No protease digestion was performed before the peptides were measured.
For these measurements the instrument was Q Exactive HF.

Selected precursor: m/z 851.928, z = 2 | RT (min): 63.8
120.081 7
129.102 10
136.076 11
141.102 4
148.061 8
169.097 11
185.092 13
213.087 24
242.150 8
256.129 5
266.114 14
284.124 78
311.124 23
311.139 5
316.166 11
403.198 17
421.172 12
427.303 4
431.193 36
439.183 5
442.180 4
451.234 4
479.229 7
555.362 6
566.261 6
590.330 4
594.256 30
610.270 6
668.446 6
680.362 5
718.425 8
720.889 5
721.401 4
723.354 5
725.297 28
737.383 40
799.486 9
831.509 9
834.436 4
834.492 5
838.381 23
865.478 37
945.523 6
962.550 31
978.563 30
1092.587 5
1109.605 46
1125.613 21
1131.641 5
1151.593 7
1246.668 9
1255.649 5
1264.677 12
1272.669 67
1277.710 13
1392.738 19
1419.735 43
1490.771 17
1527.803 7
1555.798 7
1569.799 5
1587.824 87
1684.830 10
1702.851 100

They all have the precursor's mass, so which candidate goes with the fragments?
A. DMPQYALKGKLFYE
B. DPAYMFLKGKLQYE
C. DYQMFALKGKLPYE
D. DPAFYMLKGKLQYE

Option: D; peptide: DPAFYMLKGKLQYE. Matched b and y ions: 6 for A, 19 for B, 5 for C and 22 for D.

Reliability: confident
Matched peaks: 120.081 [F immonium]; 136.076 [Y immonium]; 141.102 [int PA-CO]; 148.061 [y(1)]; 169.097 [int PA]; 185.092 [a(2)]; 213.087 [b(2)]; 242.150 [int LQ]; 256.129 [a(3)]; 266.114 [b(3)-H2O]; 284.124 [b(3)]; 311.124 [y(2)]; 311.139 [int FY]; 316.166 [int PAF]; 403.198 [a(4)]; 421.172 [y(3)-H2O]; 427.303 [int LKGK]; 431.193 [b(4)]; 439.183 [y(3)]; 442.180 [int FYM]; 479.229 [int PAFY]; 566.261 [a(5)]; 594.256 [b(5)]; 610.270 [int PAFYM]; 680.362 [y(5)]; 723.354 [int PAFYML]; 725.297 [b(6)]; 737.383 [y(6)]; 838.381 [b(7)]; 865.478 [y(7)]; 978.563 [y(8)]; 1109.605 [y(9)]; 1151.593 [b(10)]; 1246.668 [b(11)-H2O]; 1255.649 [y(10)-NH3]; 1264.677 [b(11)]; 1272.669 [y(10)]; 1392.738 [b(12)]; 1419.735 [y(11)]; 1490.771 [y(12)]; 1527.803 [a(13)]; 1555.798 [b(13)]; 1587.824 [y(13)]; 1702.851 [precursor]